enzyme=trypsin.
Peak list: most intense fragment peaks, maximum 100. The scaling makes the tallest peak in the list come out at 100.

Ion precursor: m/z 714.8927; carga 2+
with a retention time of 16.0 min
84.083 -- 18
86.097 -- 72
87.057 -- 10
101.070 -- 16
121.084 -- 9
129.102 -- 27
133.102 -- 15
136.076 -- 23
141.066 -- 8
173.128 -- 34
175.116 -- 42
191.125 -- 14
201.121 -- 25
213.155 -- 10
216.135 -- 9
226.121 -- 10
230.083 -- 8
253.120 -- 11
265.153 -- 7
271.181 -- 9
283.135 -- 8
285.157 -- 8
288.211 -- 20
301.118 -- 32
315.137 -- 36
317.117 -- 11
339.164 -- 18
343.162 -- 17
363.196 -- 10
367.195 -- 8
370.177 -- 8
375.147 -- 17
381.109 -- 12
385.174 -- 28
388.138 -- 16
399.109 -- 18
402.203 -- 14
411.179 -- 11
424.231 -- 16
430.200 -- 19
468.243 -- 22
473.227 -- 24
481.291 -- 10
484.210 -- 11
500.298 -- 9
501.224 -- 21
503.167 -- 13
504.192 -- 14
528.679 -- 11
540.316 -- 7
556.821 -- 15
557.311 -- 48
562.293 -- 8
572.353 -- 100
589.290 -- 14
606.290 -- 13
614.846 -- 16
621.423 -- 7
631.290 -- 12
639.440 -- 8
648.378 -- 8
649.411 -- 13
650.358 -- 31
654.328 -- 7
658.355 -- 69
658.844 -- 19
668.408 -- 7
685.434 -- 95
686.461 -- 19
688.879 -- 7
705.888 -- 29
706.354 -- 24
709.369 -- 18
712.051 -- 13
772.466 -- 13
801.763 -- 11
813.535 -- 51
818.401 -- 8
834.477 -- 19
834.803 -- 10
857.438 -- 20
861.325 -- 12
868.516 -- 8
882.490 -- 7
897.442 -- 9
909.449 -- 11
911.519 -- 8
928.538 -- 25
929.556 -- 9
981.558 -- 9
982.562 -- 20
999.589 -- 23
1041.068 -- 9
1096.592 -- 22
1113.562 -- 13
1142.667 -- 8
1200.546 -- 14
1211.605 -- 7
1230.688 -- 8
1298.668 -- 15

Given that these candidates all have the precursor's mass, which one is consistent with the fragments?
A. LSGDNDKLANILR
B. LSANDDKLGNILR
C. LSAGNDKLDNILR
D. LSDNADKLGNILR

Answer: D (LSDNADKLGNILR). Matched b and y ions: 5 for A, 11 for B, 5 for C and 15 for D.

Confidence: very strong
Matched peaks:
| m/z | ion |
|---|---|
| 572.35 | y5 |
| 685.43 | y6 |
| 86.10 | imm L/I |
| 658.36 | y12 2+ |
| 813.54 | y7 |
| 557.31 | y10 2+ |
| 175.12 | y1 |
| 173.13 | a2 |
| 301.12 | internal-DNA |
| 705.89 | p-H2O 2+ |
| 201.12 | b2 |
| 928.54 | y8 |
| 706.35 | p-NH3 2+ |
| 473.23 | a5 |
| 999.59 | y9 |
| 1096.59 | y10-NH3 |
| 501.22 | b5 |
| 288.21 | y2 |
| 982.56 | y9-NH3 |
| 857.44 | b8 |
| 430.20 | b4 |
| 84.08 | imm K-NH3 |
| 614.85 | y11 2+ |
| 1298.67 | y12-NH3 |
| 402.20 | a4 |
| 484.21 | b5-NH3 |
| 87.06 | imm N |
| 897.44 | b9-NH3 |
| 500.30 | y9 2+ |
| 929.56 | y8 isotope |
| 271.18 | y2-NH3 |
| 981.56 | y9-H2O |
| 911.52 | y8-NH3 |
| 285.16 | internal-LGN |
| 562.29 | b11-H2O 2+ |
| 668.41 | y6-NH3 |
| 1211.61 | y11-NH3 |